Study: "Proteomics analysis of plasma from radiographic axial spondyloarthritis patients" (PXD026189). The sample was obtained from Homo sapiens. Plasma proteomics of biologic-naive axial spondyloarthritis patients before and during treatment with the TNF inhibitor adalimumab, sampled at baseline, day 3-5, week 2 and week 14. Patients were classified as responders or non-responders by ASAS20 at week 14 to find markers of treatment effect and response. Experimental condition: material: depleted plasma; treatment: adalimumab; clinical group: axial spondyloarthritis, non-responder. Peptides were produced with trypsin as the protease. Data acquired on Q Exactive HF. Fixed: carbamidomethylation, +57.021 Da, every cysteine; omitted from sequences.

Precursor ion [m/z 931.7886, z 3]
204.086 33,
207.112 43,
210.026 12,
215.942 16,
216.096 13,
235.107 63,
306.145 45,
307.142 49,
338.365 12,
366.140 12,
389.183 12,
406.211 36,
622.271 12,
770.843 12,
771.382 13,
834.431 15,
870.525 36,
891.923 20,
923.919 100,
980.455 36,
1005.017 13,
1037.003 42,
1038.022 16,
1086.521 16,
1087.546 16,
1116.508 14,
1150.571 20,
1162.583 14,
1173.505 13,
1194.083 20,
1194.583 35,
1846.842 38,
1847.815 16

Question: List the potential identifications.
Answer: YAATSQVLLPSKDVM[Oxidation]Q[Deamidated]GTDEHVVCK
Assignment confidence: 90%

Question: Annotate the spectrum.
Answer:
ion	m/z
y16(2+)	923.92
b2	235.11
y2	307.14
b3	306.15
a2	207.11
y18(2+)	1037.00
y16	1846.84
y3	406.21
y17(2+)	980.46
b22(2+)	1194.58
y20(2+)	1150.57
y16-CH4SO(2+)	891.92
y21(2+)	1194.08
y19(2+)	1086.52
b8	834.43
internal-SQ	216.10
y6	771.38
y10	1173.51
b6	622.27
b4-H2O	389.18